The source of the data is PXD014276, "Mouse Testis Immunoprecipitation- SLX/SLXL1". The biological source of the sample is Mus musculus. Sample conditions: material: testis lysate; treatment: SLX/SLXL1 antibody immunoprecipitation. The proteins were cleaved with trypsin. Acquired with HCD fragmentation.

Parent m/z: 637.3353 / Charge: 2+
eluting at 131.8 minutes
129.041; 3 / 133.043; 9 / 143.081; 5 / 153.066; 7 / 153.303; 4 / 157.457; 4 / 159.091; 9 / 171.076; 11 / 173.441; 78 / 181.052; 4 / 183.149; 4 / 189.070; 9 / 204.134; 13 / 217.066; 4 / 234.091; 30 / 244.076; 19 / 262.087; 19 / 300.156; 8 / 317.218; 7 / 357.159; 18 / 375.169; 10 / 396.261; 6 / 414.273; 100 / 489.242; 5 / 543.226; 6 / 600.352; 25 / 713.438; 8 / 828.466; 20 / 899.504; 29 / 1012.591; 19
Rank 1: C[+57.0215]TLADIWPLGK (confidence 0.99)
Elemental formula: C58H92N14O16S; Theoretical neutral mass: 1272.6536 Da; Precursor mass error: +1.9 ppm; Explained intensity: 72%; Backbone bonds with an ion: 8 of 10; Protein's organism: Mus musculus; Neutral mass: 1272.656 Da; Order not fixed by the main ion series: C1-T2, G10-K11
Interpreted peaks:
133.04  a1
159.09  imm. W
204.13  y2
234.09  a2
244.08  b2-H2O
262.09  b2
300.16  int(LAD)
317.22  y3
357.16  b3-H2O
375.17  b3
396.26  y4-H2O
414.27  y4
543.23  b5-H2O
600.35  y5
713.44  y6
828.47  y7
899.50  y8
1012.59  y9